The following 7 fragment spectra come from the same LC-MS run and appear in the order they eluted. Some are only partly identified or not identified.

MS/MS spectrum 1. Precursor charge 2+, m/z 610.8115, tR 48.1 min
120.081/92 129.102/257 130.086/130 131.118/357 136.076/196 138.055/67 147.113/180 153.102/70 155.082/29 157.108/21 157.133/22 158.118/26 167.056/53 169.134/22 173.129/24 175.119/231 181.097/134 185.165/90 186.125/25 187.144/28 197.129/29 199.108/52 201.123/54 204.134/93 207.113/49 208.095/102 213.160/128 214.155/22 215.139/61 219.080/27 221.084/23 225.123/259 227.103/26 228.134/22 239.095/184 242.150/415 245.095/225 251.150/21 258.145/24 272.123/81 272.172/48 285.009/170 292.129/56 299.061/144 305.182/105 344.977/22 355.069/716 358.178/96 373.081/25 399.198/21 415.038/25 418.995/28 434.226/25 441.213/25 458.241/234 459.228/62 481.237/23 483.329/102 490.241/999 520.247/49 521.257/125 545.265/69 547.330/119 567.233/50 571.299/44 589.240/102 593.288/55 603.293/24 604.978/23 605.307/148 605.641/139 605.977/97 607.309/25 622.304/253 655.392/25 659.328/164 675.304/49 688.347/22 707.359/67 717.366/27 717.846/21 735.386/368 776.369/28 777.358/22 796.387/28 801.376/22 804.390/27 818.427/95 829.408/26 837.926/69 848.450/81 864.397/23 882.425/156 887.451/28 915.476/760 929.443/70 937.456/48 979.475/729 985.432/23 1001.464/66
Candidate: LQPM(+15.99)ITSETGK [almost certain, 99%]
PTMs: oxidation on M4 | Observed mass: 1219.608 Da
Interpreted peaks: 129.102 -> y1-H2O, 130.086 -> y1-NH3, 147.113 -> y1, 186.125 -> y2-H2O, 204.134 -> y2, 214.155 -> a2, 225.123 -> b2-NH3, 242.150 -> b2, 305.182 -> y3, 358.178 -> internal-PM(+15.99)I, 434.226 -> y4, 458.241 -> y9-CH4SO²⁺, 459.228 -> internal-PM(+15.99)IT, 481.237 -> y9-H2O²⁺, 490.241 -> y9²⁺, 521.257 -> y5, 545.265 -> y10-H2O²⁺, 622.304 -> y6, 675.304 -> internal-PM(+15.99)ITSE, 735.386 -> y7, 818.427 -> y8-CH4SO, 882.425 -> y8, 915.476 -> y9-CH4SO, 979.475 -> y9

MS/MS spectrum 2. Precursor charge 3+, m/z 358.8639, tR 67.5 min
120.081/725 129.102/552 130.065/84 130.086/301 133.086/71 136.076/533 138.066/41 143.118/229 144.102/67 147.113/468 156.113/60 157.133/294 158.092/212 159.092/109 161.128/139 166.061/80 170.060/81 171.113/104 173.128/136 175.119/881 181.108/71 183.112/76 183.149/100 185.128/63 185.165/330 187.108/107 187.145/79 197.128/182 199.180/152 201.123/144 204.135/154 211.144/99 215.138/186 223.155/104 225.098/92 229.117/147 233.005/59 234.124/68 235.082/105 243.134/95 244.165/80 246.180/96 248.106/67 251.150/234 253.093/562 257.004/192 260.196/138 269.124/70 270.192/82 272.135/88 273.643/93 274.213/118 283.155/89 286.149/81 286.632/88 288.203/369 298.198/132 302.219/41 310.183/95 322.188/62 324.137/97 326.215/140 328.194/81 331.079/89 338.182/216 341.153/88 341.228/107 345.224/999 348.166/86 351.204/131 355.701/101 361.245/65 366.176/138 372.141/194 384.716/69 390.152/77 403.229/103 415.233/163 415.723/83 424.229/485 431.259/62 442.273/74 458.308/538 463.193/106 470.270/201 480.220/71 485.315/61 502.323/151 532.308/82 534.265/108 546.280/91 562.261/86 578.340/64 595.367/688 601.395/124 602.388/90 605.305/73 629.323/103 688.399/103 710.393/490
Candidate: (+43.01)-ALHDHLGLR [almost certain, 99%]
PTMs: carbamylation on the N-terminus | Observed mass: 1073.570 Da
Interpreted peaks: 158.092 -> y1-NH3, 175.119 -> y1, 270.192 -> y2-H2O, 283.155 -> y7³⁺, 288.203 -> y2, 328.194 -> y3-NH3, 345.224 -> y3, 355.701 -> y6²⁺, 366.176 -> internal-LHD, 390.152 -> internal-HDH, 424.229 -> y7²⁺, 458.308 -> y4, 480.220 -> b4, 578.340 -> y5-NH3, 595.367 -> y5, 710.393 -> y6

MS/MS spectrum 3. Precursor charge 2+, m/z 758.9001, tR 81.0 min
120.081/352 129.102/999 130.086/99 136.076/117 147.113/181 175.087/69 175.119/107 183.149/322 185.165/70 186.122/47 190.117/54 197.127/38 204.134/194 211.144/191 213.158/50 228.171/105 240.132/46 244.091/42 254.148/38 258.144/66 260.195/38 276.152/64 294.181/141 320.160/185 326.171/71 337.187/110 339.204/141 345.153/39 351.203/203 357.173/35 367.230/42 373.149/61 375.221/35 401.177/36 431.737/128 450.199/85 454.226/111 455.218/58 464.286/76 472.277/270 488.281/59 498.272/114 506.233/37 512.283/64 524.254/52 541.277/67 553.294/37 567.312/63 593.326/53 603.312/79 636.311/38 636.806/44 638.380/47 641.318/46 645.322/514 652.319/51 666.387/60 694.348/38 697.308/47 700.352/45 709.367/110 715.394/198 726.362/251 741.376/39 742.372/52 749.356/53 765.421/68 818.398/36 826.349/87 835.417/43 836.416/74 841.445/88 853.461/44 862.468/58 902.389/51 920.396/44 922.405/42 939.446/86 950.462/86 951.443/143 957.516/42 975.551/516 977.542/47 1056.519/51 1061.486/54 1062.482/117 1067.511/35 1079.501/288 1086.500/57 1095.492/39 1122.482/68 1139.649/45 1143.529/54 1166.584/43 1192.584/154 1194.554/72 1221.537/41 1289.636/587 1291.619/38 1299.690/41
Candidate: VKPLQDQN(+0.98)ELFGK [about even, 50%]; alternatively VKPLQDQ(+0.98)NELFGK [about even, 45%]
The site of the modification is ambiguous.
Observed mass: 1515.786 Da
Interpreted peaks for the first candidate: 120.081 -> immonium F, 129.102 -> y1-H2O, 130.086 -> y1-NH3, 147.113 -> y1, 186.122 -> y2-H2O, 204.134 -> y2, 211.144 -> b2-NH3, 228.171 -> b2, 339.204 -> internal-PLQ, 351.203 -> y3, 454.226 -> b8-NH3²⁺, 464.286 -> y4, 593.326 -> y5, 636.311 -> y11-H2O²⁺, 636.806 -> y11-NH3²⁺, 645.322 -> y11²⁺, 709.367 -> y12²⁺, 818.398 -> y7-H2O, 836.416 -> y7, 951.443 -> y8, 1061.486 -> y9-H2O, 1062.482 -> y9-NH3, 1079.501 -> y9, 1192.584 -> y10, 1289.636 -> y11

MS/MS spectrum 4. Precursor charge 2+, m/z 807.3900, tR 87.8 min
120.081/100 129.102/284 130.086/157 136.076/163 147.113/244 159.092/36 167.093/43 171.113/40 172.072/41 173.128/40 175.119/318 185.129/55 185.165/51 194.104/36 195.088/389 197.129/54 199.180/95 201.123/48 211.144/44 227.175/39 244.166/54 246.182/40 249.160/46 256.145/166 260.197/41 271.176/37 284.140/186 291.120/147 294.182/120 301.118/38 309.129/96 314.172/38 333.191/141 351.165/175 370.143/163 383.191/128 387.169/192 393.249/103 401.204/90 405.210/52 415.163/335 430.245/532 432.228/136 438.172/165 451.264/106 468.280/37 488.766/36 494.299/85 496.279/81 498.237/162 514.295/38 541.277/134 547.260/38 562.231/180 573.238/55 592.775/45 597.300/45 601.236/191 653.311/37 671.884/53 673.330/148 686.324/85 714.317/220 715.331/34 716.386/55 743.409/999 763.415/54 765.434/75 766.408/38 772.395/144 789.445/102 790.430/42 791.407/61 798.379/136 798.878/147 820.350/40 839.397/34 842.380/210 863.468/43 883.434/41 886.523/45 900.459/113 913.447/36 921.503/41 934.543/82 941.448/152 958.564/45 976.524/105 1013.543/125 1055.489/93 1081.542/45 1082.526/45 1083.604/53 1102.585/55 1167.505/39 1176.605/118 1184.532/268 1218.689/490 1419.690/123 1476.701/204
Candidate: HGNQ(+0.98)YIQVNEPWK [almost certain, 98%]
PTMs: deamidation on Q4 | Observed mass: 1612.765 Da
Interpreted peaks: 129.102 -> y1-H2O, 130.086 -> y1-NH3, 136.076 -> immonium Y, 147.113 -> y1, 159.092 -> immonium W, 167.093 -> a2, 172.072 -> internal-GN, 195.088 -> b2, 256.145 -> internal-PW-CO, 284.140 -> internal-PW, 291.120 -> b3-H2O, 309.129 -> b3, 333.191 -> y2, 405.210 -> internal-YIQ, 430.245 -> y3, 438.172 -> b4, 541.277 -> y4-H2O, 573.238 -> a5, 592.775 -> b10²⁺, 601.236 -> b5, 673.330 -> y5, 686.324 -> a6, 714.317 -> b6, 772.395 -> y6, 798.379 -> precursor-H2O²⁺, 798.878 -> precursor-NH3²⁺, 842.380 -> b7, 883.434 -> y7-NH3, 900.459 -> y7, 913.447 -> a8, 941.448 -> b8, 1013.543 -> y8, 1055.489 -> b9, 1167.505 -> b10-NH3, 1176.605 -> y9, 1184.532 -> b10, 1419.690 -> y11, 1476.701 -> y12

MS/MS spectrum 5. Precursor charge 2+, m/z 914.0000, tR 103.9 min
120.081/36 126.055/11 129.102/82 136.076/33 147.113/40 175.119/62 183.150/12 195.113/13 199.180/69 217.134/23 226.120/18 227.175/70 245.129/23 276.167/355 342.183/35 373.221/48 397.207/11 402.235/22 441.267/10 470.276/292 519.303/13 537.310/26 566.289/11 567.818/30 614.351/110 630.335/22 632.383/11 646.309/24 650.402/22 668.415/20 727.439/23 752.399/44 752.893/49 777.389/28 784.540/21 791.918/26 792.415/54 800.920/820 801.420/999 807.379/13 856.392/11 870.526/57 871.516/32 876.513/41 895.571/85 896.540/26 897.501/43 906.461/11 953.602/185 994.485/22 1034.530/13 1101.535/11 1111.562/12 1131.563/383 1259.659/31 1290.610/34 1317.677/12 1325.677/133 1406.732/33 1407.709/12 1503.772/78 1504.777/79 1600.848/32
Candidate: LLPPFKPQVTSEVDTR [almost certain, 99%]
PTMs: none | Observed mass: 1825.985 Da
Interpreted peaks: 120.081 -> immonium F, 175.119 -> y1, 195.113 -> internal-PP, 199.180 -> a2, 217.134 -> internal-PF-CO, 226.120 -> internal-PQ, 227.175 -> b2, 245.129 -> internal-PF, 276.167 -> y2, 342.183 -> internal-PPF, 373.221 -> internal-PFK, 470.276 -> internal-PPFK, 566.289 -> y10²⁺, 630.335 -> y11²⁺, 752.399 -> y13²⁺, 752.893 -> y13²⁺ isotope, 791.918 -> y14-H2O²⁺, 792.415 -> y14-NH3²⁺, 800.920 -> y14²⁺, 801.420 -> y14²⁺ isotope, 807.379 -> y7, 906.461 -> y8, 1034.530 -> y9, 1131.563 -> y10, 1259.659 -> y11, 1406.732 -> y12, 1503.772 -> y13, 1504.777 -> y13 isotope, 1600.848 -> y14

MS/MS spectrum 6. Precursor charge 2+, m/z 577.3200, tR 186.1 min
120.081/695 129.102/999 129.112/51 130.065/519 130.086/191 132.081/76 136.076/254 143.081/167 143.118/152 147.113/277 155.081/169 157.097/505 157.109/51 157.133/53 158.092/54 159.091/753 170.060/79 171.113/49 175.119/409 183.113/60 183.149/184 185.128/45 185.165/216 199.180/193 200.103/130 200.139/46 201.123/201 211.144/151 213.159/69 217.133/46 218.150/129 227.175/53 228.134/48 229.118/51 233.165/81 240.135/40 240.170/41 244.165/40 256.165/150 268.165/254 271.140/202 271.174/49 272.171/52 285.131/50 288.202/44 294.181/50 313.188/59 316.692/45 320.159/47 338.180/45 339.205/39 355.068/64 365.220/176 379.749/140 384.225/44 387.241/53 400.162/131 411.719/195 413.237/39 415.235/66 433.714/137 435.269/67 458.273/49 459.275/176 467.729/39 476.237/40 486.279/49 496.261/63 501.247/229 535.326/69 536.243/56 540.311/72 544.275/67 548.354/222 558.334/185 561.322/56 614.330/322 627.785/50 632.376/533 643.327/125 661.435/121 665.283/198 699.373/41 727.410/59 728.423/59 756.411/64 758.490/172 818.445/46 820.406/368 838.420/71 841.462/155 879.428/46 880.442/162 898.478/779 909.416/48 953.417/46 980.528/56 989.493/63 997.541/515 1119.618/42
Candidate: (+43.01)-IVGNLLYYR [almost certain, 99%]
PTMs: carbamylation on the N-terminus | Observed mass: 1152.625 Da
Interpreted peaks: 129.102 -> a1, 129.112 -> immonium R, 136.076 -> immonium Y, 157.097 -> b1, 157.109 -> y1-H2O, 158.092 -> y1-NH3, 175.119 -> y1, 256.165 -> b2, 271.140 -> internal-VGN, 313.188 -> b3, 338.180 -> y2, 384.225 -> internal-VGNL, 501.247 -> y3, 540.311 -> b5, 614.330 -> y4, 727.410 -> y5, 841.462 -> y6, 898.478 -> y7, 980.528 -> y8-NH3, 997.541 -> y8

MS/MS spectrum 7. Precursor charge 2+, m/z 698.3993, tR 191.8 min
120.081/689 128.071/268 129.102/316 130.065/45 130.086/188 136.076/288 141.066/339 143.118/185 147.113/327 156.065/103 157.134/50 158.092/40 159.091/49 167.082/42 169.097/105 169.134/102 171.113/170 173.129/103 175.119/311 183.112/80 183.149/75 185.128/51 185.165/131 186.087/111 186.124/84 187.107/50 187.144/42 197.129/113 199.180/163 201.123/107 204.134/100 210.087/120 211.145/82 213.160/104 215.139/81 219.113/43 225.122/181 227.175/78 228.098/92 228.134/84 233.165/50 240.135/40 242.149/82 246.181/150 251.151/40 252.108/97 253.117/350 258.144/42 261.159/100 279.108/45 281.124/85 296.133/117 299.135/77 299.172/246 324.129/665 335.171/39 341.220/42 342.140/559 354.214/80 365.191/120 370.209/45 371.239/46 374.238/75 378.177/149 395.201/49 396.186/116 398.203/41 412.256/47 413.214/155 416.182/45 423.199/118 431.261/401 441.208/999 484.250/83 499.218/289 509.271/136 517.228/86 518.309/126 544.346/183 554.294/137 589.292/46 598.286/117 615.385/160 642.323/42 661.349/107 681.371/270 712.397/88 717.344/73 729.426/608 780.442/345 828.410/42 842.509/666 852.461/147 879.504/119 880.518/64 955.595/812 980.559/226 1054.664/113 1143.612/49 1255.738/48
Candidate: (+43.01)-PSNVLINALGQVK [almost certain, 99%]
PTMs: carbamylation on the N-terminus | Observed mass: 1394.784 Da
Interpreted peaks: 129.102 -> y1-H2O, 130.086 -> y1-NH3, 141.066 -> b1, 143.118 -> internal-LG-CO, 147.113 -> y1, 157.134 -> internal-AL-CO, 158.092 -> internal-NA-CO, 171.113 -> internal-LG, 185.128 -> internal-AL, 185.165 -> internal-VL-CO, 186.087 -> internal-NA, 199.180 -> internal-LI-CO, 210.087 -> b2-H2O, 213.160 -> internal-VL, 227.175 -> internal-LI, 228.098 -> b2, 228.134 -> internal-IN, 242.149 -> internal-ALG, 246.181 -> y2, 299.172 -> internal-INA, 324.129 -> b3-H2O, 341.220 -> internal-LIN, 342.140 -> b3, 370.209 -> internal-ALGQ, 374.238 -> y3, 412.256 -> internal-LINA, 413.214 -> a4, 423.199 -> b4-H2O, 431.261 -> y4, 441.208 -> b4, 544.346 -> y5, 554.294 -> b5, 615.385 -> y6, 712.397 -> y7-NH3, 729.426 -> y7, 842.509 -> y8, 852.461 -> b8, 955.595 -> y9, 1054.664 -> y10, 1255.738 -> y12

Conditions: The biological source of the sample is Homo sapiens. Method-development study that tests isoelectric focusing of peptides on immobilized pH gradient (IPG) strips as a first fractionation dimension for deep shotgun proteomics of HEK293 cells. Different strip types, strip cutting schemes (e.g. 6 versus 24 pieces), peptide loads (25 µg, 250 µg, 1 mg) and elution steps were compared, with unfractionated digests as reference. Sample details: run type: fraction series; strain: HEK293; material: cells; dose: 250 µg peptide; fraction: 05. The digesting enzyme was trypsin. The spectra were recorded with HCD fragmentation.